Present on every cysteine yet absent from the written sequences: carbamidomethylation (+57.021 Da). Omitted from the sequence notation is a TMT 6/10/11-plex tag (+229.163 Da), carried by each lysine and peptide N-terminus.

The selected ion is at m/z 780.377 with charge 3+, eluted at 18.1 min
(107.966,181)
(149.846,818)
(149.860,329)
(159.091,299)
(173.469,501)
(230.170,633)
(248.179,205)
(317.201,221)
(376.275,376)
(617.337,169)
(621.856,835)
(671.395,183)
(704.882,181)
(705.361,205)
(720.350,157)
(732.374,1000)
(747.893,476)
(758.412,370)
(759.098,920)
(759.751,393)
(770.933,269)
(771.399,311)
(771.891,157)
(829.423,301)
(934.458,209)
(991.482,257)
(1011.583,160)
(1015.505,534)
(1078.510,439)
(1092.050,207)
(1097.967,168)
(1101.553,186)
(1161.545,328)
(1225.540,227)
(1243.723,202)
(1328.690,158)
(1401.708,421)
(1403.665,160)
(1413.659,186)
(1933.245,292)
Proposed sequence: NTTADPWVM[Oxidation]SGTQVTEGSGR (90%)
Mods: oxidation on M9 | Elemental formula: C94[13C]4H156N27[15N]O36S | Monoisotopic mass: 2338.1062 Da | Matched intensity: 34% | Source protein: Calcium-transporting ATPase (CHLRE_09g388850v5, A0A2K3DDM4) | Location: 229-248 | Precursor neutral mass: 2338.109 Da | Order taken from the database: N1-A4, T12-Q13, V14-R20
Fragment ions: 732.374 b5, 230.170 tag ion, 1015.505 b7, 1078.510 y11, 1161.545 y12-64, 829.423 b6, 159.091 imm(W), 991.482 y10, 1225.540 y12, 934.458 y9, 705.361 y7, 617.337 b4

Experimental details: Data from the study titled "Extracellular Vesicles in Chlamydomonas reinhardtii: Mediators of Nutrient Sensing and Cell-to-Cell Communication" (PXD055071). The sample was taken from Chlamydomonas reinhardtii. Experimental condition: material: extracellular vesicles from culture medium. Cleavage enzyme: trypsin. Instrument: Orbitrap Fusion; fragmentation: HCD.